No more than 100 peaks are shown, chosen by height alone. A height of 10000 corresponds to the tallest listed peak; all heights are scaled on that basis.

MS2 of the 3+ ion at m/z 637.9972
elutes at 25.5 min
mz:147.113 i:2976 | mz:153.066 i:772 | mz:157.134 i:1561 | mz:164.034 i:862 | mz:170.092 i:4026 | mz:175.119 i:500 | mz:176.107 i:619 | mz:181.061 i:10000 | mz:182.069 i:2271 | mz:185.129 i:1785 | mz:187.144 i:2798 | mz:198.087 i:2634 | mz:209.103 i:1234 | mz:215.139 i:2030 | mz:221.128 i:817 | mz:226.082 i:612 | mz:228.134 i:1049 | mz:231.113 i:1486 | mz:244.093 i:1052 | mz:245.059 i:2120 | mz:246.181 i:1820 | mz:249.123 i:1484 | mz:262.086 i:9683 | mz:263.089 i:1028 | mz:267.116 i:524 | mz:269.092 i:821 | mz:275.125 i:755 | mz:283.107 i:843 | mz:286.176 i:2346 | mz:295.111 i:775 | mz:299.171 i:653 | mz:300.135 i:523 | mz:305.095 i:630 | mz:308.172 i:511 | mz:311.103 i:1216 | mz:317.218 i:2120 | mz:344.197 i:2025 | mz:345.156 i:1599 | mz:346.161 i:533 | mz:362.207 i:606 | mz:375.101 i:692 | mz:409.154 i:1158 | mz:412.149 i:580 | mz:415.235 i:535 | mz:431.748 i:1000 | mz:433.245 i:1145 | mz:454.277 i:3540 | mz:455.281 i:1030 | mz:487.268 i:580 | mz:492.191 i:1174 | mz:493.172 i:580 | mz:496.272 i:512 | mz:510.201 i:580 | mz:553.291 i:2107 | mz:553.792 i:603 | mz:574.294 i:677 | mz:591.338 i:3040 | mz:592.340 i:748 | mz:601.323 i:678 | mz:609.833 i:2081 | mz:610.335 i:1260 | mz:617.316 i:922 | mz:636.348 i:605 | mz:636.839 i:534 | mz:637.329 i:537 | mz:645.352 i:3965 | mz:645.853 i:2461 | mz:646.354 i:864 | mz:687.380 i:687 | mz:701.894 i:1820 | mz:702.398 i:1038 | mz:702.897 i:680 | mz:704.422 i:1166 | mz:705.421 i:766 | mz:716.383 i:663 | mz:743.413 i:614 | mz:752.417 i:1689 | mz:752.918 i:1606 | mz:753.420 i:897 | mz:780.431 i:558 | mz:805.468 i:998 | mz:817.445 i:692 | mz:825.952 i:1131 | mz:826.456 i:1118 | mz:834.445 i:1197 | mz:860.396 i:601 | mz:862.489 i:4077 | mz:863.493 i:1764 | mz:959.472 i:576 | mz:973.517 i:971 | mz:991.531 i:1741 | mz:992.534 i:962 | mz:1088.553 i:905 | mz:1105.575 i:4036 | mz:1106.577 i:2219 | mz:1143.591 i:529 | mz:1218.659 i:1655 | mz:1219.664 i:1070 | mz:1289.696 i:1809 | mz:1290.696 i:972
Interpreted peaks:
y1	147.113
int(IA-28)	157.134
int(IA)	185.129
int(TI-28)	187.144
b2-64	198.087
int(HA)	209.103
int(TI)	215.139
int(FT-28)	221.128
int(NE-18)	226.082
int(LN)	228.134
int(FT-18)	231.113
int(NE)	244.093
b2-17	245.059
y2	246.181
int(FT)	249.123
b2	262.086
b2 13C	263.089
int(M[Oxidation]F-28)	267.116
int(HH)	275.125
int(TIA)	286.176
int(M[Oxidation]F)	295.111
int(ALN)	299.171
int(HAV)	308.172
y3	317.218
y6-17^2+	344.197
b3-64	345.156
int(HHA)	346.161
int(FTI)	362.207
b3	409.154
y8^2+	431.748
int(FTIA)	433.245
y4	454.277
y4 13C	455.281
y9-18^2+	487.268
b4-18	492.191
b4-17	493.172
y9^2+	496.272
b4	510.201
y10^2+	553.291
y10^2+ 13C	553.792
y5	591.338
y5 13C	592.340
y11-17^2+	601.323
y11^2+	609.833
y11^2+ 13C	610.335
y12-18^2+	636.348
y12^2+	645.352
y12^2+ 13C	645.853
y12^2+ 13C2	646.354
y13^2+	701.894
y13^2+ 13C	702.398
y13^2+ 13C2	702.897
y6	704.422
y6 13C	705.421
y14-18^2+	743.413
y14^2+	752.417
y14^2+ 13C	752.918
y14^2+ 13C2	753.420
y7	805.468
y15-17^2+	817.445
y15^2+	825.952
y15^2+ 13C	826.456
y8	862.489
y8 13C	863.493
y9-18	973.517
y9	991.531
y9 13C	992.534
y10-17	1088.553
y10	1105.575
y10 13C	1106.577
y11	1218.659
y11 13C	1219.664
y12	1289.696
y12 13C	1290.696
Call: NM[Oxidation]FTIALNEGTLHHAVK
P(correct): 0.99
PTMs: oxidation on M2 | Molecular formula: C84H134N24O25S | Theoretical neutral mass: 1910.9673 Da | Error: +1.3 ppm | Bond coverage: 15 of 16 | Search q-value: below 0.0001 | From protein: Small ribosomal subunit protein uS5 (rpsE, B6EPU2) | Protein positions: 70-86 | Residues the ladder does not order: N1-M2

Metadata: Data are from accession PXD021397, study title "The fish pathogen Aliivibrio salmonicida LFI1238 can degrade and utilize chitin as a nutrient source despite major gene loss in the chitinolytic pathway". Source species: Aliivibrio salmonicida LFI1238. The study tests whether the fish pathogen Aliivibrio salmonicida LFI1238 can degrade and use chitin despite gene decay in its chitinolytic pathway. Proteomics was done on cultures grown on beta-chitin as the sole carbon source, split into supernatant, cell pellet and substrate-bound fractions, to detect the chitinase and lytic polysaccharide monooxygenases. Experimental condition: strain: LFI1238; medium: minimal medium with 1% beta-chitin as sole carbon source; time: mid-exponential phase. Proteins were subjected to digestion with trypsin. Run on Q Exactive, fragmented with HCD.